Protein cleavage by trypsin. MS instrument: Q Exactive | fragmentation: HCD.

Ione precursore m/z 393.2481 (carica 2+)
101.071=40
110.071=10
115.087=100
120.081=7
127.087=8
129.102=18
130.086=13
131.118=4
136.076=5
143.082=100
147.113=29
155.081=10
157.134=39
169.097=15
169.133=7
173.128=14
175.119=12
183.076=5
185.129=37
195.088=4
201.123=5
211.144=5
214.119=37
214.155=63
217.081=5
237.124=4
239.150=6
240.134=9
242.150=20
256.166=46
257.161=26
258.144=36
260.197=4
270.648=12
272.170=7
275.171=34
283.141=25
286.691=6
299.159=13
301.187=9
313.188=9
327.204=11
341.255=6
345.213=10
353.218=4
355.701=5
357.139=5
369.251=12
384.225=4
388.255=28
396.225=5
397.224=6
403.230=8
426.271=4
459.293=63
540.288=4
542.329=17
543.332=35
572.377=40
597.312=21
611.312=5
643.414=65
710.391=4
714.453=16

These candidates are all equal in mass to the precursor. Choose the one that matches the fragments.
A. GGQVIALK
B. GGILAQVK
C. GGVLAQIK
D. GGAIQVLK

C; GGVLAQIK. Matching b and y ions: 2 for A, 1 for B, 8 for C and 2 for D.

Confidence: 0.95
Fragment matches: 101.07 [imm Q]; 129.10 [y1-H2O]; 130.09 [y1-NH3]; 147.11 [y1]; 214.12 [b3]; 260.20 [y2]; 286.69 [y5^2]; 327.20 [b4]; 388.26 [y3]; 459.29 [y4]; 572.38 [y5]